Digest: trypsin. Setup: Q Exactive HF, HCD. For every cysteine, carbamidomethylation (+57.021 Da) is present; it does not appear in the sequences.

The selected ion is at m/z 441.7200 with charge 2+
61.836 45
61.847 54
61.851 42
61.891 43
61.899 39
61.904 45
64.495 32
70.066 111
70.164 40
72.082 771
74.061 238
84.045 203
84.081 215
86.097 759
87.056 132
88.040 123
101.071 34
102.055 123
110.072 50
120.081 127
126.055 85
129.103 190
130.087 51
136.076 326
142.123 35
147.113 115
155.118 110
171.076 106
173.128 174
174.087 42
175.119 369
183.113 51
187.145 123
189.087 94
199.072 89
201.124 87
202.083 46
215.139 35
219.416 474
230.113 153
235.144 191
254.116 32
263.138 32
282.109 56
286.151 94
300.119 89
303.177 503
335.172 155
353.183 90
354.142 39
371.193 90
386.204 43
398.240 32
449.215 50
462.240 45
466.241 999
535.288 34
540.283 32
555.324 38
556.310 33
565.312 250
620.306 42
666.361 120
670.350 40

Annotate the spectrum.
y(1)+ +R at 175.119, y(2)+ +Q at 303.177, y(3)+ +Y at 466.241, y(4)+ +V at 565.312, y(5)+ +T at 666.361, y(2)-NH3+ at 286.151, y(3)-NH3+ at 449.215, b(2)-H2O+ at 199.072, b(3)-H2O+ at 300.119, a(1)+ at 102.055, a(2)+ at 189.087, TV-CO internal at 173.128, TV-H2O internal at 183.113, TV internal at 201.124, VY-CO internal at 235.144, VY internal at 263.138, immonium V at 72.082, immonium T at 74.061, immonium E-H2O at 84.045, immonium Q at 101.071, immonium Y at 136.076

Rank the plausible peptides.
ESTVYQR - 0.98

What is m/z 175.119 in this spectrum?
m/z 175.119 is assigned as y(1)+, that is, the last residue (R), charge 1+.

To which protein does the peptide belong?
Uncharacterized protein, isoform M (Dmel\CG5174, A1ZB79), residues 110 to 116 (not unique: other genes encoding it, 1).

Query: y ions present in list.
y1, y2, y3, y4 and y5.

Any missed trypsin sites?
No missed cleavages.